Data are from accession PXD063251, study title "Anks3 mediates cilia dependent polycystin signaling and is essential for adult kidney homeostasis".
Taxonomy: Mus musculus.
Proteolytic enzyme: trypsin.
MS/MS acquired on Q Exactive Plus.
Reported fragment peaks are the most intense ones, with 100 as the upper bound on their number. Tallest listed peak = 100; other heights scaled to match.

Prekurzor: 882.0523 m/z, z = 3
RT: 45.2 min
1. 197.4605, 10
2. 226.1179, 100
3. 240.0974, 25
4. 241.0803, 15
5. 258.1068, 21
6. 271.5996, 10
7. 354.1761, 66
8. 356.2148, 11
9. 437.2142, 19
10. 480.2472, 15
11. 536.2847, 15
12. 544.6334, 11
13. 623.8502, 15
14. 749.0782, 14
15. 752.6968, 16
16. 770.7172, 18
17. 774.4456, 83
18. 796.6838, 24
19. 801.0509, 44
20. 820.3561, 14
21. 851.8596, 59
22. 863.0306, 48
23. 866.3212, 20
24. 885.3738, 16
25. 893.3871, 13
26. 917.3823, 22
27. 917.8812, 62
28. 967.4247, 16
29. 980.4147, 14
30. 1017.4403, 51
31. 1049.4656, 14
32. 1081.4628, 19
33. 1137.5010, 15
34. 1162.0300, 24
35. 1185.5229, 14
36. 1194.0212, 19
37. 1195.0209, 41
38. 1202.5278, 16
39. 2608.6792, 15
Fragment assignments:
ion	m/z
y4	480.2472
y7	893.3871
y8	980.4147
y15++	851.8596
y16++	917.3823
y18++	1017.4403
y19++	1081.4628
y21++	1194.0212
b2	258.1068
y16-CH4SO++	885.3738
y19-CH4SO++	1049.4656
y21-CH4SO++	1162.0300
y21-NH3++	1185.5229
b2-H2O	240.0974
b2-NH3	241.0803
b10-NH3	1137.5010
int QPQ	354.1761
Likeliest peptide: EQPQQTVMPDHSQSASHM[Oxidation]ETTMK - very likely
Molecular formula: C106H170N32O41S3; Matched intensity: 40%; Protein: THO complex subunit 5 homolog (Thoc5, Q8BKT7)